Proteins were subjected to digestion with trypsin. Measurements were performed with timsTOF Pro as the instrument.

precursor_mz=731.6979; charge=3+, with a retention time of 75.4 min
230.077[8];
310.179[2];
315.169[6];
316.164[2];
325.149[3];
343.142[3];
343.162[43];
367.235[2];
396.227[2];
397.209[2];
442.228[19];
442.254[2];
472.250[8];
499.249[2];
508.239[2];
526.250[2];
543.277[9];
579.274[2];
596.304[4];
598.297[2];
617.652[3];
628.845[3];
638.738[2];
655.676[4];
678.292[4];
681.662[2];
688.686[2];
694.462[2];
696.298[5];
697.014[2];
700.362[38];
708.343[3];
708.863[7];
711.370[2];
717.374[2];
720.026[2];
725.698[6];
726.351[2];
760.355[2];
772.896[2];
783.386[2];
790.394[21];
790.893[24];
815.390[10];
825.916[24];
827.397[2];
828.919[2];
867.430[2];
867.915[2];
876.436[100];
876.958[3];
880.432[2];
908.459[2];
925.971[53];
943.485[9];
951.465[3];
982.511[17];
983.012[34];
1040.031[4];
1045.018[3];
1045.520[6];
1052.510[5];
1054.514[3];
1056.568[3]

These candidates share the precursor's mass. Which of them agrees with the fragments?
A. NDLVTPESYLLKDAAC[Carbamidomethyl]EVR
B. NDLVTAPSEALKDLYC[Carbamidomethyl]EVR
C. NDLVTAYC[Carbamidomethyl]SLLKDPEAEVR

Answer: C (NDLVTAYC[Carbamidomethyl]SLLKDPEAEVR). Matches among the b and y ions: 9 for A, 11 for B and 17 for C.

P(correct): 0.99
Peak assignments:
mz,ion
876.436,y15++
925.971,y16++
343.162,b3+
700.362,y6+
983.012,y17++ isotope
825.916,y14++
790.893,y13++ isotope
790.394,y13++
442.228,b4+
982.511,y17++
815.390,y7+
943.485,y8+
543.277,b5+
230.077,b2+
472.250,y8++
708.863,y12++
725.698,precursor-H2O+++
315.169,a3+
596.304,b6-H2O+
1040.031,y18++
617.652,y16+++
325.149,b3-H2O+
628.845,y11++
1056.568,y9+
526.250,b5-NH3+
867.915,y15-NH3++
867.430,y15-H2O++
760.355,b7-NH3+